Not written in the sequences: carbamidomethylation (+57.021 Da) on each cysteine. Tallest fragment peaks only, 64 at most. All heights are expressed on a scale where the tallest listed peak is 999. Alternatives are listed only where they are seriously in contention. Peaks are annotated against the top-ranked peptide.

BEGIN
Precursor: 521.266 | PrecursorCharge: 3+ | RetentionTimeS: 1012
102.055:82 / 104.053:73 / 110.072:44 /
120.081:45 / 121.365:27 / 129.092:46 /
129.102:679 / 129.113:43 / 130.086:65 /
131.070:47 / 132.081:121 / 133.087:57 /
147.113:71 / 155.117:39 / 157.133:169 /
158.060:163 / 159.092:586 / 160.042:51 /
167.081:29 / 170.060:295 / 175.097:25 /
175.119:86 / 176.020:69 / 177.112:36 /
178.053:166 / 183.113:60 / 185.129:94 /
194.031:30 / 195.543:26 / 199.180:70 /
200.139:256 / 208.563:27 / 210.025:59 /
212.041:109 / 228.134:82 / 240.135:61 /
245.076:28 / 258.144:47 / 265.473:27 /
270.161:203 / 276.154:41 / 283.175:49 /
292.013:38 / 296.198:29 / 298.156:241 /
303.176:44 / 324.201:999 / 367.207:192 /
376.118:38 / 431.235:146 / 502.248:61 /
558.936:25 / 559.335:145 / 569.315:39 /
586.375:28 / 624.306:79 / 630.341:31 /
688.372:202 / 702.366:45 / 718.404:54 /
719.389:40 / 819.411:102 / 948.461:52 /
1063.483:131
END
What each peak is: y1 = 175.119 | y2 = 303.176 | y3 = 431.235 | y4 = 559.335 | y5 = 688.372 | y6 = 819.411 | y7 = 948.461 | y8 = 1063.483 | y10^2+ = 624.306 | b2-17 = 298.156 | internal DEM = 376.118 | E immonium = 102.055 | M immonium = 104.053 | R immonium = 129.113 | W immonium = 159.092
Matches:
#1 WKALDEMEKQQR (prob. 0.99)
Chemical formula: C67H108N20O21S
Calculated monoisotopic mass: 1560.7719 Da
Share of listed intensity explained: 29%
Bond coverage: 9 of 11
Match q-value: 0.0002
Species: Mus musculus
Precursor neutral mass: 1560.776 Da
Residues whose order the peaks leave open: W1-K2, A3-L4

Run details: The sample is from Mus musculus. Conditions of this sample: strain: C57BL/6; material: testis lysate; treatment: anti-TSSK2 immunoprecipitation; extract: co-immunoprecipitation on Protein G beads. Proteins were proteolysed with trypsin. Spectra were recorded on Q Exactive HF using HCD fragmentation.